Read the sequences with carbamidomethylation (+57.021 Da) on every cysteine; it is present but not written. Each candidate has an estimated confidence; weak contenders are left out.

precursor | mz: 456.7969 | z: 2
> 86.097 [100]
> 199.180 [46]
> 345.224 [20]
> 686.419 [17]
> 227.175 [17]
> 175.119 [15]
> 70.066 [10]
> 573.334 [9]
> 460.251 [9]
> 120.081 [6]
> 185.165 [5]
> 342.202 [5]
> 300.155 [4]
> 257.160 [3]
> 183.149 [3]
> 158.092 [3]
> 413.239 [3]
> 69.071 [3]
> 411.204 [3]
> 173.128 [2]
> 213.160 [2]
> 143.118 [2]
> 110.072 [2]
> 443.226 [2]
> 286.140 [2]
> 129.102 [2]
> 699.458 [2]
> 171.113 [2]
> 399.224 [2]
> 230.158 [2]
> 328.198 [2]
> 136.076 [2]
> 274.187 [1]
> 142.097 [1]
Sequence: IIIIDAVR
Chance of being right: 99%
Mods: none
Calculated monoisotopic mass: 911.5804 Da
Mass error: -1.3 ppm
Bonds covered: 6 of 7
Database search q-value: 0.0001
Protein: Coatomer subunit gamma (SEC21, P32074)
Organism: Saccharomyces cerevisiae
Precursor neutral mass: 911.579 Da
Residues the ladder does not order: none
Annotation:
> 86.097 [100] "L/I immonium"
> 199.180 [46] "a2"
> 345.224 [20] "y3"
> 686.419 [17] "y6"
> 227.175 [17] "b2"
> 175.119 [15] "y1"
> 70.066 [10] "unassigned"
> 573.334 [9] "y5"
> 460.251 [9] "y4"
> 120.081 [6] "unassigned"
> 185.165 [5] "unassigned"
> 342.202 [5] "internal IID"
> 300.155 [4] "internal IDA"
> 257.160 [3] "y2-17"
> 183.149 [3] "unassigned"
> 158.092 [3] "y1-17"
> 413.239 [3] "internal IIDA"
> 69.071 [3] "unassigned"
> 411.204 [3] "unassigned"
> 173.128 [2] "unassigned"
> 213.160 [2] "unassigned"
> 143.118 [2] "internal AV-28"
> 110.072 [2] "unassigned"
> 443.226 [2] "y4-17"
> 286.140 [2] "internal DAV"
> 129.102 [2] "unassigned"
> 699.458 [2] "unassigned"
> 171.113 [2] "internal AV"
> 399.224 [2] "internal IDAV"
> 230.158 [2] "unassigned"
> 328.198 [2] "y3-17"
> 136.076 [2] "unassigned"
> 274.187 [1] "y2"
> 142.097 [1] "unassigned"

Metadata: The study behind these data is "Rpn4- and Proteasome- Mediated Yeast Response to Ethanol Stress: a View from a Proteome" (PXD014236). Species of origin: Saccharomyces cerevisiae. The sample: medium: YPD. For digestion, trypsin was used. Instrument used: Q Exactive HF.